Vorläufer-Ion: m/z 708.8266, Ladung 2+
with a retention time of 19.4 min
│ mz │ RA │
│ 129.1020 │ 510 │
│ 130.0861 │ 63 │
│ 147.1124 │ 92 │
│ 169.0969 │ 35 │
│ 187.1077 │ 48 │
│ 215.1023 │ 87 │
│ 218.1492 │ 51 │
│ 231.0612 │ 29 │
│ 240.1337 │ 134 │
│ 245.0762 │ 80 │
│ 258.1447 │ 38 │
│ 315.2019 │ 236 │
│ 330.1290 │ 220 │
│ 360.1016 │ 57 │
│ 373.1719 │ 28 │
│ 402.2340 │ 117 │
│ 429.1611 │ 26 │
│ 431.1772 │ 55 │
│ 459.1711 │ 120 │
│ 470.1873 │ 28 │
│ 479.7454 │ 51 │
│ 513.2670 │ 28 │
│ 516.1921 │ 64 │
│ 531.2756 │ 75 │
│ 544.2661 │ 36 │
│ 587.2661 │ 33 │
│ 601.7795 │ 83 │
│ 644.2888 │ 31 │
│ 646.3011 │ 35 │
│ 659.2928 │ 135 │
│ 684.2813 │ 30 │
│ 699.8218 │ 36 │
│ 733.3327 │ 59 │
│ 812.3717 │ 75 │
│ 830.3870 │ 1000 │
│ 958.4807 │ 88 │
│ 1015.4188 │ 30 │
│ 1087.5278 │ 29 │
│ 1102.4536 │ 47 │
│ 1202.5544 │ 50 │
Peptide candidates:
#1 VDDEKPSDESPAK (confidence 0.99)
Monoisotopic mass: 1415.6416 Da
Error: -2.1 ppm
Share of listed intensity explained: 98%
Backbone bonds with an ion: 12 of 12
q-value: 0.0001
Order not shown by the fragments: none
Peak annotations: 129.1020 (y1-H2O), 130.0861 (y1-NH3), 147.1124 (y1), 169.0969 (int PA), 187.1077 (a2), 215.1023 (b2), 218.1492 (y2), 231.0612 (int DD), 240.1337 (int EK-H2O), 245.0762 (int DE), 258.1447 (int EK), 315.2019 (y3), 330.1290 (b3), 360.1016 (int DDE), 373.1719 (int DEK), 402.2340 (y4), 429.1611 (int PSDE), 431.1772 (a4), 459.1711 (b4), 479.7454 (y9++), 513.2670 (y5-H2O), 516.1921 (int PSDES), 531.2756 (y5), 544.2661 (y10++), 587.2661 (b5), 601.7795 (y11++), 646.3011 (y6), 659.2928 (y12++), 699.8218 (p-H2O++), 733.3327 (y7), 812.3717 (y8-H2O), 830.3870 (y8), 958.4807 (y9), 1015.4188 (b9), 1087.5278 (y10), 1102.4536 (b10), 1202.5544 (y11)

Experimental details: Taxon: Marchantia polymorpha. Protein cleavage by trypsin. The measurements used Orbitrap Exploris 480 as the mass spectrometer and HCD for fragmentation.